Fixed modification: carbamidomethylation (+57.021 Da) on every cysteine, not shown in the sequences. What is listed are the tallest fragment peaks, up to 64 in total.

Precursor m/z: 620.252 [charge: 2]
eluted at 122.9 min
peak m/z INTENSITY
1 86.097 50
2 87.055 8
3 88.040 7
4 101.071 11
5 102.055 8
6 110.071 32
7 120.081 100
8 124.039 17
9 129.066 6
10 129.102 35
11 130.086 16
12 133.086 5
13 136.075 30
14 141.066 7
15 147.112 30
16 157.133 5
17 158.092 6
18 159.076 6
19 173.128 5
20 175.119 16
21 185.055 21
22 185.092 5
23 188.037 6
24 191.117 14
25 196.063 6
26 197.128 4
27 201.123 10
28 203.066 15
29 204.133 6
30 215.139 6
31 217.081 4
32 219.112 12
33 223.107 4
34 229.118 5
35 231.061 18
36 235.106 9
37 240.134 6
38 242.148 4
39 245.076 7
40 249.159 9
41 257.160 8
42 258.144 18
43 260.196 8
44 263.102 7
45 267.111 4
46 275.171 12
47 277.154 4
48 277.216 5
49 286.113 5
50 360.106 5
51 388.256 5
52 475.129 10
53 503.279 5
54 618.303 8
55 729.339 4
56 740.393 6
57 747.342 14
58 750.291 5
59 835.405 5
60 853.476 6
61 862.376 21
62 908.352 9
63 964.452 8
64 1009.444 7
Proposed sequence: DDFDEDDIQK
Match probability: 99%
Modifications: none; Formula: C51H74N12O24; Calculated mass: 1238.4939 Da; Share of listed intensity explained: 59%; Protein match: Eukaryotic translation initiation factor 5B (eif5b, A0A8M1QHW9); Taxon: Danio rerio; Residues whose order the peaks leave open: none
Labelled peaks:
y1: 147.11
y2: 275.17
y3: 388.26
y4: 503.28
y5: 618.30
y6: 747.34
y7: 862.38
y8: 1009.44
b2: 231.06
y1-H2O: 129.10
y1-NH3: 130.09
y2-H2O: 257.16
y2-NH3: 258.14
y6-H2O: 729.34
a1: 88.04
a2: 203.07
internal DI-CO: 201.12
internal DE-CO: 217.08
internal DI: 229.12
internal DF-CO: 235.11
internal IQ: 242.15
internal DE: 245.08
internal DF: 263.10
internal DEDD: 475.13
Imm-L/I: 86.10
Imm-Q: 101.07
Imm-E: 102.06
Imm-F: 120.08

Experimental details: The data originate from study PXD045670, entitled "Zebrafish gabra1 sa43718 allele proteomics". Derived from Danio rerio. Digestion enzyme: trypsin. Acquisition was done on Q Exactive.